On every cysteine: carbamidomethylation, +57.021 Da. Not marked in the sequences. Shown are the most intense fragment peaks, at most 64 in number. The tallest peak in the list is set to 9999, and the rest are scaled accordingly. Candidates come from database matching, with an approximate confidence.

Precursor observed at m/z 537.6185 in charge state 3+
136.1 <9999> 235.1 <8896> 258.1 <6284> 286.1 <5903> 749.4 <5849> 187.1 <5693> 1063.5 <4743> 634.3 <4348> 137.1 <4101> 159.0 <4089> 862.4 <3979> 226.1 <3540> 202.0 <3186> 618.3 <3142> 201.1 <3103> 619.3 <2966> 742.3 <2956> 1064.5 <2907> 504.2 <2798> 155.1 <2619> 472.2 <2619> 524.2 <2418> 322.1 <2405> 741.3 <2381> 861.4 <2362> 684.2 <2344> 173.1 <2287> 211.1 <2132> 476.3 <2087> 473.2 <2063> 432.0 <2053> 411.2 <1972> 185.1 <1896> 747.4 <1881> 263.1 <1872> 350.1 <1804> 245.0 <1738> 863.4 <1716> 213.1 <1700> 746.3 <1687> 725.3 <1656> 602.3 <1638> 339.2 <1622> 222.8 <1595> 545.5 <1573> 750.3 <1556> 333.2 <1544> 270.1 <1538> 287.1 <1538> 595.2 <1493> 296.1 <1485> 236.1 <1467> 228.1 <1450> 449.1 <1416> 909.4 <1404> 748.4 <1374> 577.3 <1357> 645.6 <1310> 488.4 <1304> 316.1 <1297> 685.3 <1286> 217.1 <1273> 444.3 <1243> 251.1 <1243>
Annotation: 136.1 is Imm-Y; 155.1 is y1; 159.0 is Imm-W; 226.1 is y2; 258.1 is a2; 286.1 is b2; 339.2 is y3; 432.0 is y8++ or b7++; 449.1 is b3; 476.3 is y4; 577.3 is y5; 634.3 is y6; 749.4 is y7 or b6; 862.4 is y8 or b7; 1063.5 is y10; 1064.5 is y10 iso1
Call: VWYVSNIDGTHIAK[Label:13C(6)15N(2)] - high, 99%
Calculated mass: 1609.8344 Da
Intensity explained: 38%
Bond coverage: 9 of 13
Species: Homo sapiens
Measured neutral mass: 1609.834 Da

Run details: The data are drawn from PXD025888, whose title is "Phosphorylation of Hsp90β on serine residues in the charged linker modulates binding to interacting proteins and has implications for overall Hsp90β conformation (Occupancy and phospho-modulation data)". In terms of species, the sample is from Homo sapiens. The measurements were made on Orbitrap Fusion. Fragments were measured at unit resolution, so match them within 0.5 m/z.